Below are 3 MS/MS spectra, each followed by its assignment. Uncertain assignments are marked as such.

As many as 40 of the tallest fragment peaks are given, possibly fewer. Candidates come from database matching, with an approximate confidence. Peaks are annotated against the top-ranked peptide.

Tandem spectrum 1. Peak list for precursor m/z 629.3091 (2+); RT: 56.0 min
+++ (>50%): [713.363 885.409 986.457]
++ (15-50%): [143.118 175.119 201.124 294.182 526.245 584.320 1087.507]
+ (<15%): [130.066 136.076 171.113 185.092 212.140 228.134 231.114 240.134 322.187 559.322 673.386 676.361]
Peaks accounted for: Imm-Y at 136.08, a2+ at 143.12, b2+ at 171.11, y1+ at 175.12, y2+ at 322.19, y4+ at 584.32, y5+ at 713.36, y7+ at 885.41, y8+ at 986.46, y9+ at 1087.51
Suggested sequence: GLTTGDEYVFR
Confidence in the match: 99%

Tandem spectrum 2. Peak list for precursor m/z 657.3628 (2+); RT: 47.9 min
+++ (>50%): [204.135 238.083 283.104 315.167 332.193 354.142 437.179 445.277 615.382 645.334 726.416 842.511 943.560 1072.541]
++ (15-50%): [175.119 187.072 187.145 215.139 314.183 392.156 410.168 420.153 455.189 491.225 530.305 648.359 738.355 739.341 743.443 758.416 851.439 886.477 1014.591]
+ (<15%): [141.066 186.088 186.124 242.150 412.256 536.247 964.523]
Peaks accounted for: b1+ at 186.09, y2-H2O+ at 186.12, y2+ at 204.14, int. IQ at 242.15, b2-NH3+ at 283.10, y3-H2O+ at 314.18, y3-NH3+ at 315.17, y3+ at 332.19, b3-NH3+ at 354.14, int. QGLI at 412.26, y4+ at 445.28, b4-NH3+ at 455.19, y6+ at 615.38, p-H2O++ at 648.36, y7-NH3+ at 726.42, b7-H2O+ at 738.36, b7-NH3+ at 739.34, y7+ at 743.44, y8+ at 842.51, b8-H2O+ at 851.44, y9+ at 943.56, b9-H2O+ at 964.52, y10+ at 1014.59
Suggested sequence: [Carbamidomethyl]-QNATVQGLIQGK
Confidence in the match: 45%

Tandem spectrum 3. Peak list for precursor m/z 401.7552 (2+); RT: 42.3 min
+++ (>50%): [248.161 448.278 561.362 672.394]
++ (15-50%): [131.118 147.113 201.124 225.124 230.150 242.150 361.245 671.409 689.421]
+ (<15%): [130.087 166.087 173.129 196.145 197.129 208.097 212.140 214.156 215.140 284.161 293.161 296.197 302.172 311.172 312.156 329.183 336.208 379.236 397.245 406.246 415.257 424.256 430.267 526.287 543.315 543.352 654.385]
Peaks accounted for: y1-NH3+ at 130.09, y1+ at 147.11, int. IS-CO at 173.13, int. IT-H2O at 197.13, int. IS at 201.12, a2+ at 214.16, int. IT at 215.14, b2-NH3+ at 225.12, y2-H2O+ at 230.15, b2+ at 242.15, y2+ at 248.16, int. SIT-H2O at 284.16, int. SIT at 302.17, int. QIS-H2O at 311.17, int. QIS at 329.18, y6-H2O++ at 336.21, y3+ at 361.25, int. ISIT at 415.26, b4-H2O+ at 424.26, y4-H2O+ at 430.27, y4+ at 448.28, y5-H2O+ at 543.35, y5+ at 561.36, y6-H2O+ at 671.41, y6-NH3+ at 672.39, y6+ at 689.42
Suggested sequence: IQISITK
Confidence in the match: 99%

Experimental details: Taxon: Mus musculus. Proteins were subjected to digestion with trypsin. Instrument of acquisition: Q Exactive.